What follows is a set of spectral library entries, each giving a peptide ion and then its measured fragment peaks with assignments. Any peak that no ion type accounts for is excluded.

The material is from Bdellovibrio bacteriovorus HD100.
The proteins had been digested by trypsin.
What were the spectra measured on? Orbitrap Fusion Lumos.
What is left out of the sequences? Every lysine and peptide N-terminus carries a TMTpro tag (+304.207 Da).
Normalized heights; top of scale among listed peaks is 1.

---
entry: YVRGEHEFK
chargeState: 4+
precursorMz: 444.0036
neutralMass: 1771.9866
mz: [110.071, 120.081, 267.108, 299.697, 305.214, 349.528, 362.226, 392.542, 451.319, 455.259, 468.277, 515.279, 523.788, 588.309, 598.387, 644.849, 661.842, 709.425, 727.434, 909.510]
ab: [0.31, 0.32, 0.02, 0.04, 0.14, 0.13, 0.05, 0.11, 0.96, 1.00, 0.09, 0.13, 0.90, 0.34, 0.44, 0.01, 0.04, 0.03, 0.07, 0.05]
ion: ["immonium H", "immonium F", "internal EH", "y2^2", "cleaved tag", "b6^3", "b3^2", "b7^3", "y1", "b5^2", "b1", "b6-NH3^2", "b6^2", "b7^2", "y2", "y8-NH3^2", "b8^2", "y3-H2O", "y3", "b5"]
Probability: 99%